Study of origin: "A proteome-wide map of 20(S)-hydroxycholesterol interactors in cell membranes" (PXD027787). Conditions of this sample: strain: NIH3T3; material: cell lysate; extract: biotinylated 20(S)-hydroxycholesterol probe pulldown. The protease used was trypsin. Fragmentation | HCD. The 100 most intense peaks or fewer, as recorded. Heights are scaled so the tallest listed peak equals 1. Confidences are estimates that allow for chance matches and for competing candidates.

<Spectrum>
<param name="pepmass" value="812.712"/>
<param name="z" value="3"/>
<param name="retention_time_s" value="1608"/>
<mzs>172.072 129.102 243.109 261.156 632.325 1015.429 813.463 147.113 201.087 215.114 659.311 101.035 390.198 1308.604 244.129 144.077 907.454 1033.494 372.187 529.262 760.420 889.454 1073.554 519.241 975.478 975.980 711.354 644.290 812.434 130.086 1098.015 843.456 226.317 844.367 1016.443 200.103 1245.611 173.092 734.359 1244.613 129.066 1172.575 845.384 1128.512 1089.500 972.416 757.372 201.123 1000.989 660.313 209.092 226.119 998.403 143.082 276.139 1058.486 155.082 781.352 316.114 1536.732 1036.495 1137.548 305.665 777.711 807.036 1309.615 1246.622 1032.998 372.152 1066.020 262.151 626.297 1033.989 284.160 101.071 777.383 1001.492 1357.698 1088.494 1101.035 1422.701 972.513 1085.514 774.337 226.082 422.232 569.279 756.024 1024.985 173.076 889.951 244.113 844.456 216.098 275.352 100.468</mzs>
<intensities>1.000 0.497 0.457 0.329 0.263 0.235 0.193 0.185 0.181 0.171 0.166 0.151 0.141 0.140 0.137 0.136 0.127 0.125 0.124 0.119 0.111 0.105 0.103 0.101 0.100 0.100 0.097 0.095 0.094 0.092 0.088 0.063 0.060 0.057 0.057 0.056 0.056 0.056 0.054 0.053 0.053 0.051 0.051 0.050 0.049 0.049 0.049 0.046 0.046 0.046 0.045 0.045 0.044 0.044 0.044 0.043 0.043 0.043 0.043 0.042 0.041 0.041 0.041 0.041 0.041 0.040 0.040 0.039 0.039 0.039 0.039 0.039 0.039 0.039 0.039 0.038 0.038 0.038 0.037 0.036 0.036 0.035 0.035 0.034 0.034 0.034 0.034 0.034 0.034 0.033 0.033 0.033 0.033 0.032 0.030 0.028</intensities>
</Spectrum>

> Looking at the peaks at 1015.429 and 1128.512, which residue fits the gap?
With a residue mass of 113.084, leucine or isoleucine (L/I) matches the gap of 113.083.

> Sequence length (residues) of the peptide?
The peptide is 22 residues long.

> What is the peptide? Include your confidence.
[Carbamyl]-GAAEDGDKLDIGNTEM[Oxidation]KLEENK, 90%

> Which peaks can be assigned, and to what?
| m/z | ion |
|---|---|
| 147.113 | y1 |
| 261.156 | y2 |
| 390.198 | y3 |
| 519.241 | y4 |
| 632.325 | y5 |
| 760.420 | y6 |
| 907.454 | y7 |
| 1036.495 | y8 |
| 1137.548 | y9 |
| 569.279 | y9²⁺ |
| 626.297 | y10²⁺ |
| 1308.604 | y11 |
| 711.354 | y12²⁺ |
| 1536.732 | y13 |
| 889.454 | y15²⁺ |
| 975.478 | y17²⁺ |
| 1032.998 | y18²⁺ |
| 101.035 | b1 |
| 172.072 | b2 |
| 243.109 | b3 |
| 372.152 | b4 |
| 1015.429 | b10 |
| 1128.512 | b11 |
| 1088.494 | b20²⁺ |
| 129.102 | y1-H2O |
| 130.086 | y1-NH3 |
| 244.129 | y2-NH3 |
| 372.187 | y3-H2O |
| 843.456 | y7-CH4SO |
| 1073.554 | y9-CH4SO |
| 1244.613 | y11-CH4SO |
| 1357.698 | y12-CH4SO |
| 1000.989 | y18-CH4SO²⁺ |
| 998.403 | b10-NH3 |
| 144.077 | a2 |
| 215.114 | a3 |
| 807.036 | precursor-NH3³⁺ |
| 143.082 | int. AA |
| 173.092 | int. AE-CO |
| 201.087 | int. AE |
| 216.098 | int. NT |
| 276.139 | int. M[Oxidation]K |
| 316.114 | int. AED |
| 173.076 | b2+i |
| 244.113 | b3+i |
| 844.456 | y7-CH4SO+i |
| 889.951 | y15²⁺+i |
| 975.980 | y17²⁺+i |
| 1001.492 | y18-CH4SO²⁺+i |
| 1245.611 | y11-CH4SO+i |
| 1246.622 | y11-CH4SO+2i |
| 1309.615 | y11+i |

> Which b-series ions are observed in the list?
b1, b2, b3, b4, b10, b11 and b20.

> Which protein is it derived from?
B-cell receptor-associated protein 31 (Bcap31, Q61335), residues 160 to 181.

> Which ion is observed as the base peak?
That's b2 at m/z 172.072, in other words the first 2 residues (GA), charge 1+.